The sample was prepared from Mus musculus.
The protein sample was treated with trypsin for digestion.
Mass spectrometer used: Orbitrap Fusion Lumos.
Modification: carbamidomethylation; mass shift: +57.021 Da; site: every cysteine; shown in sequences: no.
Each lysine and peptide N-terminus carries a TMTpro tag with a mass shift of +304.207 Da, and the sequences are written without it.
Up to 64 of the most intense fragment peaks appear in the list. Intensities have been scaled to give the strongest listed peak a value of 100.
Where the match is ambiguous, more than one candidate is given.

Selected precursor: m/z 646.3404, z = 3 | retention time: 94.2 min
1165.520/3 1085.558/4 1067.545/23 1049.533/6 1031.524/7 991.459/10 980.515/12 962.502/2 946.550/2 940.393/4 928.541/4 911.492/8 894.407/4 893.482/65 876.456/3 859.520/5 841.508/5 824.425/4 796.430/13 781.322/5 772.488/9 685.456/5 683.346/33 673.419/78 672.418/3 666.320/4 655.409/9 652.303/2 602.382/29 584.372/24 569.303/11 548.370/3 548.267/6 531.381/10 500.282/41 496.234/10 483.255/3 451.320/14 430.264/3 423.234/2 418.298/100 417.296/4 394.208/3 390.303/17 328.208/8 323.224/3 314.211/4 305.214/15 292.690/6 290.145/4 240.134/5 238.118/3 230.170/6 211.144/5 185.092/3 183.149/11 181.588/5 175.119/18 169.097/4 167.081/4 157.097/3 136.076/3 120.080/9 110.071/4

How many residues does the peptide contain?
The peptide is 15 residues long.

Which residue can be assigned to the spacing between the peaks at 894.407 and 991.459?
A residue mass of 97.053, that of proline (P), matches the observed gap of 97.052.

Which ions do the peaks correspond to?
int PS-CO 157.097, int PS-H2O 167.081, y1 175.119, int PL-CO 183.149, int PS 185.092, int PL 211.144, y2 290.145, tag ion 305.214, a1 390.303, b1 418.298, y4-NH3 483.255, y8++ 496.234, y4 500.282, y5-H3PO4 569.303, b3-H2O 584.372, b3 602.382, b4-H2O 655.409, b4 673.419, y6-H3PO4 683.346, b5 772.488, y6 781.322, y7-H3PO4 796.430, b6-H2O 841.508, b6 859.520, y8-H3PO4 893.482, y7 894.407, b7-H2O 928.541, b7 946.550, y9-H3PO4 980.515, y8 991.459, y10-H3PO4 1067.545, y10 1165.520

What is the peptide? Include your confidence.
* IPSAVSSPLNS[Phospho]PLDR | 0.99

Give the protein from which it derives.
Nuclear pore complex protein Nup153 (Nup153, E9Q3G8), residues 329 to 343.